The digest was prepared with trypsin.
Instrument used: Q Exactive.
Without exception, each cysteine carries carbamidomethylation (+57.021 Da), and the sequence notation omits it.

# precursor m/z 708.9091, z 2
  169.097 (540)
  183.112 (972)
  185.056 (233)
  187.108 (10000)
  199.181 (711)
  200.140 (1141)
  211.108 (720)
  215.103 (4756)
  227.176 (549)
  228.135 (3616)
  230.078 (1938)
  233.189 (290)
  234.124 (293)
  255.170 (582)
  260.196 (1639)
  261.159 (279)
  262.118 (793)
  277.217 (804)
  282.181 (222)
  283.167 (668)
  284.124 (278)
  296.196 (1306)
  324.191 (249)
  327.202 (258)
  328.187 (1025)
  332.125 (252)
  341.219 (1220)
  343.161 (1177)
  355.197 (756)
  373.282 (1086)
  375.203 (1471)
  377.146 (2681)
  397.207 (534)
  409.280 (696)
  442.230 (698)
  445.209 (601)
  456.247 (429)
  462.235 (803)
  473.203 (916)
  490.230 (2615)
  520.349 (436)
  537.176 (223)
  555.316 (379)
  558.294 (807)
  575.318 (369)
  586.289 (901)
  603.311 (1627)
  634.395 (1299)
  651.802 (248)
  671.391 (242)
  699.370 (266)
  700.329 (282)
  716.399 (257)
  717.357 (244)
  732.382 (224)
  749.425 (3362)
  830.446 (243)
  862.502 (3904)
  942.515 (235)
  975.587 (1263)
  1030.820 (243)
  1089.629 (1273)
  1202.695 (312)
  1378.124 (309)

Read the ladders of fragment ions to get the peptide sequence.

Precursor (2+) at m/z 708.9091: neutral mass 1415.804 Da.

Start at 19.018 (water plus a proton) and follow the y series from the C-terminus:
y2 260.196: +241.178 = a gap that could be K + L/I
y3 373.282: +113.086 = L/I
y4 520.349: +147.067 = F
y5 634.395: +114.046 = N
y6 749.425: +115.030 = D
y7 862.502: +113.077 = L/I
y8 975.587: +113.085 = L/I
y9 1089.629: +114.042 = N
Last y -> MH+ (whole peptide): 327.18 = an open gap

Reading from the N-terminal end, the b series starts at a proton (1.007):
b2 215.103: +214.096 = a gap that could be D + V
b3 328.187: +113.084 = L/I
b4 442.230: +114.043 = N
b5 555.316: +113.086 = L/I

From these steps alone: <214.096>LNLLDNFL<241.178>. L is written for L/I.

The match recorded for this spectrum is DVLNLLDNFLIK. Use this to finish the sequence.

214.096 Da is DV, whose residues add up to 214.095.
241.178 Da is IK, whose residues add up to 241.179.
Calculated mass 1415.802 Da; observed 1415.804 Da.

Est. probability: 0.99
Matched peaks: 260.196 [y2 +IK], 373.282 [y3 +L], 520.349 [y4 +F], 634.395 [y5 +N], 749.425 [y6 +D], 862.502 [y7 +L], 975.587 [y8 +L], 1089.629 [y9 +N], 215.103 [b2 +DV], 328.187 [b3 +L], 442.230 [b4 +N], 555.316 [b5 +L], 187.108 [a2], 199.181 [int(LL-CO)], 200.140 [int(LN-CO)], 227.176 [int(LL)], 228.135 [int(LN)], 230.078 [int(DN)], 234.124 [int(NF-CO)], 261.159 [int(FL)], 262.118 [int(NF)], 327.202 [int(VLN)], 341.219 [int(LNL)], 343.161 [int(LDN)], 375.203 [int(NFL)], 377.146 [int(DNF)], 456.247 [int(NLLD)], 490.230 [int(LDNF)]